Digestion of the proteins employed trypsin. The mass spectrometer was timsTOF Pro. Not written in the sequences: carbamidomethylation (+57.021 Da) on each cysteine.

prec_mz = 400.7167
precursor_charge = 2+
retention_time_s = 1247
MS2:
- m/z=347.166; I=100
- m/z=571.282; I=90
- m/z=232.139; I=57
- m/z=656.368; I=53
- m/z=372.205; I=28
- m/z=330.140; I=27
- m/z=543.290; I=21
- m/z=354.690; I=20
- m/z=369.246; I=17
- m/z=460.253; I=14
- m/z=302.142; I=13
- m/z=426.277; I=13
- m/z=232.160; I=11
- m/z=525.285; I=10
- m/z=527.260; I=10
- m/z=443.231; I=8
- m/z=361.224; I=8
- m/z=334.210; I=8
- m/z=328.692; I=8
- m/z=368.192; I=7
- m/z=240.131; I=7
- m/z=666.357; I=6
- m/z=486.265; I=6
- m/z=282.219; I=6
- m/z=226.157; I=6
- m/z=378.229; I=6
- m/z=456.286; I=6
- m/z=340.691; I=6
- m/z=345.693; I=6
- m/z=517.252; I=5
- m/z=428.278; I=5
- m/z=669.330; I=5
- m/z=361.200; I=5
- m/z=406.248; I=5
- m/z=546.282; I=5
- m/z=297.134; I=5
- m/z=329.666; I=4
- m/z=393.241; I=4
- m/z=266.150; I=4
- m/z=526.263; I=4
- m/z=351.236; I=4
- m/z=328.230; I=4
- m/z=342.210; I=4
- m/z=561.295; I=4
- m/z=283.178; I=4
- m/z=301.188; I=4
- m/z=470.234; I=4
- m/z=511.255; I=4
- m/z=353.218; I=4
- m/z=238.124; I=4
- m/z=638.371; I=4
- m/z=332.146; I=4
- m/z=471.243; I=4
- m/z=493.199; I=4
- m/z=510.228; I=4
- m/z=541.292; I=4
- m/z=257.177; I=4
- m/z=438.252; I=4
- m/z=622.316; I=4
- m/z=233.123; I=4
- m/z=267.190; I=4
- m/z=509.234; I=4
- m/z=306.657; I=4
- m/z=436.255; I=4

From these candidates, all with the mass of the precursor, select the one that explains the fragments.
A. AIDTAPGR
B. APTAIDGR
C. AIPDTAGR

Candidate B.

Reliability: strong, 90%
Matched peaks: 347.166 is y3, 232.139 is y2, 330.140 is y3-NH3, 460.253 is y4, 443.231 is y4-NH3, 266.150 is y5²⁺, 436.255 is b5-H2O